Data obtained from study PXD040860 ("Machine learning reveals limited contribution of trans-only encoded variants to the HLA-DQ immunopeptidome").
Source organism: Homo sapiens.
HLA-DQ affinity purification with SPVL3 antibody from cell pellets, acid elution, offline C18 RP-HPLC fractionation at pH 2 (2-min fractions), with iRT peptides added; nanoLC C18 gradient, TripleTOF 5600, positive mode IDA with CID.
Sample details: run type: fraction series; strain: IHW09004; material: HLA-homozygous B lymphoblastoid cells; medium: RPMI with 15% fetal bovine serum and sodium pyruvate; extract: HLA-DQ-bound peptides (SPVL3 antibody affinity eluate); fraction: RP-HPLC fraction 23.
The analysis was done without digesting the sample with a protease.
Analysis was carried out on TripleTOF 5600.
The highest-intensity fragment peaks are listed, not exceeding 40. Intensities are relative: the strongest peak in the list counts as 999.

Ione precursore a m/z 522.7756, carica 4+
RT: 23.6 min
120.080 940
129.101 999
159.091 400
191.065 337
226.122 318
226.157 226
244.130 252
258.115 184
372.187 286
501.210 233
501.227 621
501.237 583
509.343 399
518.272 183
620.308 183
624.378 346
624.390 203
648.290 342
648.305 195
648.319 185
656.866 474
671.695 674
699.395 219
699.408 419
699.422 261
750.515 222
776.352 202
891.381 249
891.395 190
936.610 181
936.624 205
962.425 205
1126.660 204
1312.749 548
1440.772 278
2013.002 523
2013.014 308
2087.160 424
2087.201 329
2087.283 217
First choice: DKQEFQDAWKLPKIAVDG [0.99]
Explained intensity: 66%; Bonds covered: 10 of 17; From protein: NADPH oxidase 2 (CYBB, P04839); Position in protein: 372-389; Taxon: Homo sapiens; Measured neutral mass: 2087.073 Da
Peaks accounted for: 120.080 = immonium F | 159.091 = immonium W | 191.065 = y2 | 226.122 = b2-H2O | 226.157 = int(PK) | 244.130 = b2 | 372.187 = b3 | 501.210 = int(QDAW) | 501.227 = b4 | 501.237 = int(DAWK) | 509.343 = int(PKIAV) | 518.272 = precursor-H2O⁴⁺ | 620.308 = a5 | 624.378 = int(PKIAVD) | 648.305 = b5 | 656.866 = y12²⁺ | 671.695 = b17³⁺ | 699.408 = y7 | 776.352 = b6 | 891.381 = b7 | 962.425 = b8 | 1126.660 = y10 | 1312.749 = y12 | 1440.772 = y13 | 2013.014 = b17